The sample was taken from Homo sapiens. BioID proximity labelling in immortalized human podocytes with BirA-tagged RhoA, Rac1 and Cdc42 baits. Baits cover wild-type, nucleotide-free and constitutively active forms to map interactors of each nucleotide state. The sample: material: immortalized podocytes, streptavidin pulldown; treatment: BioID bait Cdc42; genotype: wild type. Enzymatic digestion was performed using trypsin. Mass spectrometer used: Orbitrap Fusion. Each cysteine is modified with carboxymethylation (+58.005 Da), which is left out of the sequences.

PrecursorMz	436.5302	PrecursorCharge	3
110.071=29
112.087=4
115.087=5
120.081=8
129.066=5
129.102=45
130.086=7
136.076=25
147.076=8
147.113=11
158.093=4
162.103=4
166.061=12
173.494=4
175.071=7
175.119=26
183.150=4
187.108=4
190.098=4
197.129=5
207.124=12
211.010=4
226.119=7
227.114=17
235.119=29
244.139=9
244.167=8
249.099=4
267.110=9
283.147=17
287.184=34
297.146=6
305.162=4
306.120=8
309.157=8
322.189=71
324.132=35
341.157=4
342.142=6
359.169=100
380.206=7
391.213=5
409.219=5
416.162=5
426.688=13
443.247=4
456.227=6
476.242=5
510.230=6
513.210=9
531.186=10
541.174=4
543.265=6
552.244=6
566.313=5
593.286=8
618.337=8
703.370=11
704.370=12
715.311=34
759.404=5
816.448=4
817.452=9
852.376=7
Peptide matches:
1. SRDPHYDDFR (firm)
Monoisotopic mass: 1306.5691 Da
Backbone bonds with an ion: 7 of 9
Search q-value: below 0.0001
Protein: Lipolysis-stimulated lipoprotein receptor (LSR, Q86X29)
Taxon: Homo sapiens
Observed mass: 1306.569 Da
Annotation: 175.119: y1; 322.189: y2; 552.244: y4; 715.311: y5; 852.376: y6; 426.688: y6(2+); 244.139: b2; 359.169: b3; 456.227: b4; 593.286: b5; 297.146: b5(2+); 158.093: y1-NH3; 305.162: y2-NH3; 227.114: b2-NH3; 341.157: b3-H2O; 342.142: b3-NH3; 207.124: internal PH-CO; 235.119: internal PH; 416.162: internal HYD; 513.210: internal DPHY; 531.186: internal HYDD; 110.071: Imm-H; 112.087: Imm-R-NH3; 120.081: Imm-F; 136.076: Imm-Y